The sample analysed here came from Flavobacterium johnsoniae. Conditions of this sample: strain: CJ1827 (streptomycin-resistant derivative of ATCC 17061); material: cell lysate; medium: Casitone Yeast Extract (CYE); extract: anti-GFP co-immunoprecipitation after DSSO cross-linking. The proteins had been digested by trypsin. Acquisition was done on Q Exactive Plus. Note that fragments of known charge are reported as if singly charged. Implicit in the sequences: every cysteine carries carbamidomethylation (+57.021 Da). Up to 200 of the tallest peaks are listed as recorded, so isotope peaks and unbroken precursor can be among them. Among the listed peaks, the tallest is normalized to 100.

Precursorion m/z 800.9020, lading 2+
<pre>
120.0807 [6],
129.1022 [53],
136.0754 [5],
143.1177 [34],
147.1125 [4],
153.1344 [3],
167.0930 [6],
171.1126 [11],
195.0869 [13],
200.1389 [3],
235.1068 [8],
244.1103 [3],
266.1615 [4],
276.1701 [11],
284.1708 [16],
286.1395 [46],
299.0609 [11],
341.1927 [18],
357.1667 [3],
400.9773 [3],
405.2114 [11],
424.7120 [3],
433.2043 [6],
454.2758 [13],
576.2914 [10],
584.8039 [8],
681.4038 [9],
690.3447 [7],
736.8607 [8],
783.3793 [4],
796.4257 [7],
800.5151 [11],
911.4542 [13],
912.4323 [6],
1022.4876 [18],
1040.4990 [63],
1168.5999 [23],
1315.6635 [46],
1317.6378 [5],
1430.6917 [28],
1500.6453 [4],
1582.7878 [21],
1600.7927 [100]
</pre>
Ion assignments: 147.1125 (y1), 576.2914 (y5), 690.3447 (y6), 1430.6917 (y12), 171.1126 (b2), 911.4542 (b8), 129.1022 (y1-18), 143.1177 (a2), 1600.7927 (prec), 136.0754 (immonium Y)
Hits:
1. GLYYANKTNNDSLK: 90%
Molecular formula: C70H109N19O24; Calculated mass: 1599.7893 Da; Matched intensity: 39%; Backbone bonds with an ion: 4 of 13; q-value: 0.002